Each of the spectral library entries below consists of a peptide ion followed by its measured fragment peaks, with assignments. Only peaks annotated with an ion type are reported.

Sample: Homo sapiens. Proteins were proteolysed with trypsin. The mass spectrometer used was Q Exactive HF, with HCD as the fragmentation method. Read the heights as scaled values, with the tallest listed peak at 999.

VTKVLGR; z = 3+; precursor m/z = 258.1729
{72.082, 999} = immonium V
{74.061, 35} = immonium T
{84.082, 109} = immonium K-17
{86.097, 213} = immonium L/I
{112.088, 15} = immonium R-17
{158.094, 15} = y1-17
{175.120, 49} = y1
{185.166, 183} = int VL-28
{212.141, 22} = int TK-18
{213.160, 28} = int VL
{215.115, 24} = y2-17
{230.151, 77} = int TK
{232.141, 71} = y2
{278.185, 29} = y5-17^2
{286.698, 55} = y5^2
{311.209, 15} = b3-18
{329.219, 31} = b3
{337.222, 48} = y6^2
{345.226, 158} = y3
{427.269, 13} = y4-17
{444.294, 336} = y4
ID confidence: 0.99